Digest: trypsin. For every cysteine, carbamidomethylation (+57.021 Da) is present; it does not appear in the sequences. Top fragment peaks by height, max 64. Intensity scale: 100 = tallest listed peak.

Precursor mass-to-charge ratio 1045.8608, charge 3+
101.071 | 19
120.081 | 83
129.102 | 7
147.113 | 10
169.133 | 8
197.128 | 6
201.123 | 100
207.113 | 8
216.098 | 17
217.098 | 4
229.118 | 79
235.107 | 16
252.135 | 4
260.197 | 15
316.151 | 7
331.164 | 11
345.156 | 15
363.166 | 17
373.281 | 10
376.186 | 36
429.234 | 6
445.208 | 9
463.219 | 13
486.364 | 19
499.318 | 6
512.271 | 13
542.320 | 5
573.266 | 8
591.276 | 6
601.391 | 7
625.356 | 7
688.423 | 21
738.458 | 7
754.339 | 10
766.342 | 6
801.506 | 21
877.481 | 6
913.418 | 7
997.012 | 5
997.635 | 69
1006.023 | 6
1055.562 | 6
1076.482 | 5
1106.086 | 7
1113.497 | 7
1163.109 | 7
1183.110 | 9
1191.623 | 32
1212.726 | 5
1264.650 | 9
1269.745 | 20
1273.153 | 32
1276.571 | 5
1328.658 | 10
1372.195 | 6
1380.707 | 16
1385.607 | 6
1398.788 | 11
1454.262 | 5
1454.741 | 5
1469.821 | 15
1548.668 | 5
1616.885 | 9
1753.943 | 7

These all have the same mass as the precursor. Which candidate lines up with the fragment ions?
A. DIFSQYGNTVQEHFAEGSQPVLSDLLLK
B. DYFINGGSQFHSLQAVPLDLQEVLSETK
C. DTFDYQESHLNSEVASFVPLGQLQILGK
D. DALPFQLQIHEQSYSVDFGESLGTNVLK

Choose A, DIFSQYGNTVQEHFAEGSQPVLSDLLLK.

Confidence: 99%
Assigned peaks: 147.113 y1 +K | 260.197 y2 +L | 373.281 y3 +L | 486.364 y4 +L | 601.391 y5 +D | 688.423 y6 +S | 801.506 y7 +L | 997.635 y9 +PV | 499.318 y9(2+) | 1212.726 y11 +SQ | 1269.745 y12 +G | 1398.788 y13 +E | 1469.821 y14 +A | 1616.885 y15 +F | 1753.943 y16 +H | 877.481 y16(2+) | 1006.023 y18(2+) +QE | 1055.562 y19(2+) +V | 1106.086 y20(2+) +T | 1163.109 y21(2+) +N | 1191.623 y22(2+) +G | 1273.153 y23(2+) +Y | 1380.707 y25(2+) +SQ | 229.118 b2 +DI | 376.186 b3 +F | 463.219 b4 +S | 591.276 b5 +Q | 754.339 b6 +Y | 129.102 y1-H2O | 1183.110 y22-NH3(2+) | 1328.658 y24-NH3(2+) | 445.208 b4-H2O | 573.266 b5-H2O | 201.123 a2 | 169.133 internal PV-CO | 197.128 internal PV | 207.113 internal FS-CO | 216.098 internal SQ | 217.098 internal FS-H2O | 235.107 internal FS | 316.151 internal LSD | 345.156 internal FSQ-H2O | 363.166 internal FSQ | 429.234 internal LSDL | 512.271 internal PVLSD | 625.356 internal PVLSDL | 101.071 imm. Q | 120.081 imm. F